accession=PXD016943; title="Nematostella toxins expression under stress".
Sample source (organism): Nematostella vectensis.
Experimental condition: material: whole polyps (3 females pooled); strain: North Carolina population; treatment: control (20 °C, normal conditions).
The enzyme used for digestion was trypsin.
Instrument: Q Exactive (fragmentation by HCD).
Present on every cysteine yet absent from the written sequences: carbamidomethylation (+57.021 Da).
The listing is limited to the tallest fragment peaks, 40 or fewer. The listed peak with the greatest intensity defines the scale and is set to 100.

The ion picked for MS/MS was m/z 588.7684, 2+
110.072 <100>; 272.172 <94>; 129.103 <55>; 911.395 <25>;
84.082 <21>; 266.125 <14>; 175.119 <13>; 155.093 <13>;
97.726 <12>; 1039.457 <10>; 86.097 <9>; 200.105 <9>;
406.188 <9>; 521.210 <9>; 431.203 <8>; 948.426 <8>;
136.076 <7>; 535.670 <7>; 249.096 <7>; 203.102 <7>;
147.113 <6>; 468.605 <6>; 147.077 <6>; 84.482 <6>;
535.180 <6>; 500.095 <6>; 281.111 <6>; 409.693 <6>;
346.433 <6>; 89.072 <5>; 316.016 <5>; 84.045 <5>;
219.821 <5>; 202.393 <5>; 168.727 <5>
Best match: HQNYIDACR - 0.99
PTMs: only the fixed ones
Calculated monoisotopic mass: 1175.5142 Da
Precursor error: +6.8 ppm
Matched intensity: 40%
Bond coverage: 5 of 8
Taxon: Nematostella vectensis
Fragment ions: {"175.12": "y1", "406.19": "y3", "521.21": "y4", "911.40": "y7", "1039.46": "y8", "266.13": "b2", "249.10": "b2-NH3", "84.05": "immonium Q-NH3", "86.10": "immonium L/I", "110.07": "immonium H", "136.08": "immonium Y"}